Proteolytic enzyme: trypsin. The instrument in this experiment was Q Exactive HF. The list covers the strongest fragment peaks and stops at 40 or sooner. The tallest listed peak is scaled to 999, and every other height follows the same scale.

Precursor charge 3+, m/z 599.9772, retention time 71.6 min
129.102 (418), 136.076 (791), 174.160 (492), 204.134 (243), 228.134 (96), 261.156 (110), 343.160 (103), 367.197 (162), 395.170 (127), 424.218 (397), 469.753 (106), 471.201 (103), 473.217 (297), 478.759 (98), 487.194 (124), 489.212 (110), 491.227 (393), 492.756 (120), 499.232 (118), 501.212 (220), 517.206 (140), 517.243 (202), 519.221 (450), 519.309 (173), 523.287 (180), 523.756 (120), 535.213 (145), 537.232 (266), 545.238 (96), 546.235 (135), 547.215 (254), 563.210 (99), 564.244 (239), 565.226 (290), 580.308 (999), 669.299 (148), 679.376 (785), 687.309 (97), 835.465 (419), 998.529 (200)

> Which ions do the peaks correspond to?
  204.134 y2
  367.197 y3
  424.218 y4
  523.287 y5
  580.308 y6
  679.376 y7
  835.465 y9
  998.529 y10
  228.134 b2
  343.160 b3
  687.309 b6
  129.102 y1-H2O
  669.299 b6-H2O
  487.194 int NDWA
  136.076 Imm-Y

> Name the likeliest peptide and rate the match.
INDWASIYGVVGVGYGK
Certainty: 0.98

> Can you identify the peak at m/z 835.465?
The peak at m/z 835.465 comes from y9, that is, the last 9 residues (GVVGVGYGK), charge 1+.

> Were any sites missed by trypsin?
Zero.